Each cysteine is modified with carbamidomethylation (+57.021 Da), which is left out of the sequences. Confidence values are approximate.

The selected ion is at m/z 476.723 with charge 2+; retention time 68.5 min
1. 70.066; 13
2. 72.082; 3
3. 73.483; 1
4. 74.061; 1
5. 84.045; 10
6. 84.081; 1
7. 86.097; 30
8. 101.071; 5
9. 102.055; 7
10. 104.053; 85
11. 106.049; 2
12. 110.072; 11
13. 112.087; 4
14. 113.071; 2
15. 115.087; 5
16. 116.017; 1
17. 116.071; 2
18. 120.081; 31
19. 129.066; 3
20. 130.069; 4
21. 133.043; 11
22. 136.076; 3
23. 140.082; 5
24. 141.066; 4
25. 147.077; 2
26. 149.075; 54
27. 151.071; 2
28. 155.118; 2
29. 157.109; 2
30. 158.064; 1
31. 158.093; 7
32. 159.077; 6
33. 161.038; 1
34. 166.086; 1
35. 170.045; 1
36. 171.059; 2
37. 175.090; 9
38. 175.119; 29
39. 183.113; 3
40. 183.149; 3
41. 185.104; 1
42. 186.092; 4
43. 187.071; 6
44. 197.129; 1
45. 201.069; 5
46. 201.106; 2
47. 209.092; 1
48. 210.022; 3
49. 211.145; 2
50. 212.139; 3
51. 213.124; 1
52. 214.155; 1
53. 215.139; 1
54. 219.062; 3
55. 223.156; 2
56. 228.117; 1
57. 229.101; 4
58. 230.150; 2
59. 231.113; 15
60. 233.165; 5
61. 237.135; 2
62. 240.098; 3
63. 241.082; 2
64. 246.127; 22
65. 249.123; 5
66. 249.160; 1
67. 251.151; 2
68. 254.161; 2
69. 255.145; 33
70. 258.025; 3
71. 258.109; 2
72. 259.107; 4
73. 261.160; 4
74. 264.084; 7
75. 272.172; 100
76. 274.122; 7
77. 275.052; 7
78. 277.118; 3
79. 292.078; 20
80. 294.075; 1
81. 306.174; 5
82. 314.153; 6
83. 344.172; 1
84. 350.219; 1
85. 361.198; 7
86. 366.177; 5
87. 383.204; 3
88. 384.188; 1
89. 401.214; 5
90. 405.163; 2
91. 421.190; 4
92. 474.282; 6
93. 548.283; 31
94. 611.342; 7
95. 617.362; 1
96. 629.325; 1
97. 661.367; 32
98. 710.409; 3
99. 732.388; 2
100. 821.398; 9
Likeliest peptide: MCLFEPR
Est. probability: 0.99
Also possible: none
Modifications: only the fixed ones | Calculated mass: 951.4306 Da | Share of listed intensity explained: 66% | Source protein: Cell division protein SepF (sepF, Q9ZHA2) | Location: 100-106 | Species: Staphylococcus aureus | Stretches of unproven order: none
Marked peaks: y1 (175.119), y2 (272.172), y3 (401.214), y4 (548.283), y5 (661.367), y6 (821.398), b2 (292.078), b3 (405.163), y1-H2O (157.109), y1-NH3 (158.093), y2-H2O (254.161), y2-NH3 (255.145), y3-H2O (383.204), y3-NH3 (384.188), a2 (264.084), internal-LF-CO (233.165), internal-CL-CO (246.127), internal-FE-CO (249.123), internal-FE-H2O (259.107), internal-LF (261.160), internal-CL (274.122), internal-FE (277.118), internal-CLF (421.190), imm. P (70.066), imm. E-H2O (84.045), imm. L/I (86.097), imm. E (102.055), imm. M (104.053), imm. R-NH3 (112.087), imm. F (120.081), imm. C(cam) (133.043)

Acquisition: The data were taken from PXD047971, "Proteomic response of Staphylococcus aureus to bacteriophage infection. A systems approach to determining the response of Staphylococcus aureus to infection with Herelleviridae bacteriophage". The sample was prepared from Staphylococcus aureus. The sample: strain: SA191REV (sequence type 239); material: cells; medium: LB. The digestion used trypsin. Measurements were performed with Q Exactive HF as the instrument.